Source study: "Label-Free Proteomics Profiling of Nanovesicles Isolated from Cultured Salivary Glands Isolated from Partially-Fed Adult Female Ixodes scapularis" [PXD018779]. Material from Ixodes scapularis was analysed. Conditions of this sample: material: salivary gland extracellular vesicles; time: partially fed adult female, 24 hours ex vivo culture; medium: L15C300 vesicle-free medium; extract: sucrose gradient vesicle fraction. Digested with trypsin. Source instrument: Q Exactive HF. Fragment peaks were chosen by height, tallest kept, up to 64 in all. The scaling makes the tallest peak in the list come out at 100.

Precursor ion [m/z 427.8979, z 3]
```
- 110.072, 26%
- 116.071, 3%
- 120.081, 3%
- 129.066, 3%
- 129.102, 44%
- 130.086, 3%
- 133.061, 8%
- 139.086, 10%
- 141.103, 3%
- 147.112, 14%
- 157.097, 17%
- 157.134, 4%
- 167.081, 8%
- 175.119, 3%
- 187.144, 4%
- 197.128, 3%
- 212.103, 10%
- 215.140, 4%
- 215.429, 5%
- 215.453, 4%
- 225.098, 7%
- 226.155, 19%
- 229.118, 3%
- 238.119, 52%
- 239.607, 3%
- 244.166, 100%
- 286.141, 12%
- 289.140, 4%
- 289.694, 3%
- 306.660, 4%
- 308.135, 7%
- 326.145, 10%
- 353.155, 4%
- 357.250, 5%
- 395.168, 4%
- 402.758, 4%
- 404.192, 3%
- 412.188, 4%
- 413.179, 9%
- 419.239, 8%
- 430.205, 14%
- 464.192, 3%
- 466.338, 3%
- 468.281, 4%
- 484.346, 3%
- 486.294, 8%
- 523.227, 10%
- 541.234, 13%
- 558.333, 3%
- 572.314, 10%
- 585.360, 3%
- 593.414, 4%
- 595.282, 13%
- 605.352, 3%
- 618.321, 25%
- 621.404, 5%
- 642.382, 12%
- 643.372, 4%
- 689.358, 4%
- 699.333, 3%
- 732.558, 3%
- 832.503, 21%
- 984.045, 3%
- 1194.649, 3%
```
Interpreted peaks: 147.112 y(1) +K | 244.166 y(2) +P | 357.250 y(3) +I | 486.294 y(4) +E | 585.360 y(5) +V | 642.382 y(6) +G | 1194.649 y(11) | 326.145 b(3) +STH | 413.179 b(4) +S | 541.234 b(5) +Q | 129.102 y(1)-H2O | 130.086 y(1)-NH3 | 226.155 y(2)-H2O | 468.281 y(4)-H2O | 308.135 b(3)-H2O | 395.168 b(4)-H2O | 523.227 b(5)-H2O | 286.141 internal-GVE | 353.155 internal-HSQ | 110.072 imm(H)
Possible identities:
1. STHSQVGVEIPK [0.99]
Formula: C55H92N16O19; Calculated monoisotopic mass: 1280.6725 Da; Precursor error: -0.5 ppm; Bonds covered: 10 of 11; Residues whose order the peaks leave open: T2-H3